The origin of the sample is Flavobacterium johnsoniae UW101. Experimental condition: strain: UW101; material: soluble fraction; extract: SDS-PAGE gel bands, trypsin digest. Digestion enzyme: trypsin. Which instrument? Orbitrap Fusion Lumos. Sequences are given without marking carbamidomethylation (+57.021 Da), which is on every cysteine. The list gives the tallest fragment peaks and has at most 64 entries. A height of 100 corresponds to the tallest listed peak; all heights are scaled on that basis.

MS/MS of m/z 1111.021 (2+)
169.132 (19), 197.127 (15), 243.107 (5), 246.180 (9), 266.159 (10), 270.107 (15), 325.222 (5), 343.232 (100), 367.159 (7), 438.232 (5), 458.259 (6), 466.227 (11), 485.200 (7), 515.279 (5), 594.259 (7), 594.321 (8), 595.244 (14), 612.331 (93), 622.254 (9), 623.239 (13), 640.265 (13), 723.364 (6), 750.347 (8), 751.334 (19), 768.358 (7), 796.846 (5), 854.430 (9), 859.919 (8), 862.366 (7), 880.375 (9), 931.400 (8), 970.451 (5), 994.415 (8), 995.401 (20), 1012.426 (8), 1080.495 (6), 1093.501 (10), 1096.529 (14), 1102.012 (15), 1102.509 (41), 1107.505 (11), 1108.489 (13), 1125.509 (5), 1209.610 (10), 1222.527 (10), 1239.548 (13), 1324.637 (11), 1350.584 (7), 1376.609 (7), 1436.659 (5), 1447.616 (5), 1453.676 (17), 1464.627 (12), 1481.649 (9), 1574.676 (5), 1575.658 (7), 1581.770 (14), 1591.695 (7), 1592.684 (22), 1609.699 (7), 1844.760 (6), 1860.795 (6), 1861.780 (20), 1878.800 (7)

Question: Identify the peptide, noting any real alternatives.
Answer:
1. QSESAHKEDINQNQPGDPVK (confidence 0.99)

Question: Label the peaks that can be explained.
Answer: internal PV-CO at 169.132, internal PV at 197.127, internal NQ at 243.107, y2 at 246.180, internal HK at 266.159, internal PGD at 270.107, y3-H2O at 325.222, y3 at 343.232, internal PGDP at 367.159, y4 at 458.259, internal PGDPV at 466.227, b5-H2O at 485.200, y5 at 515.279, y6-H2O at 594.321, y6 at 612.331, b6-H2O at 622.254, b6-NH3 at 623.239, b6 at 640.265, y7-NH3 at 723.364, b7-H2O at 750.347, b7-NH3 at 751.334, b7 at 768.358, b14-NH3++ at 796.846, y8 at 854.430, y15++ at 859.919, b8-NH3 at 880.375, b17-NH3++ at 931.400, b9-H2O at 994.415, b9-NH3 at 995.401, b9 at 1012.426, y10 at 1096.529, prec-H2O++ at 1102.012, prec-NH3++ at 1102.509, b10-H2O at 1107.505, b10-NH3 at 1108.489, b10 at 1125.509, y11 at 1209.610, b11-NH3 at 1222.527, b11 at 1239.548, y12 at 1324.637, b12-NH3 at 1350.584, y13-NH3 at 1436.659, y13 at 1453.676, b13-NH3 at 1464.627, b13 at 1481.649, y14 at 1581.770, b14-H2O at 1591.695, b14-NH3 at 1592.684, b14 at 1609.699, b17-H2O at 1860.795, b17-NH3 at 1861.780, b17 at 1878.800

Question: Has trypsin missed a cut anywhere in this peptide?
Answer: Cleavage was missed after K7, for a total of 1.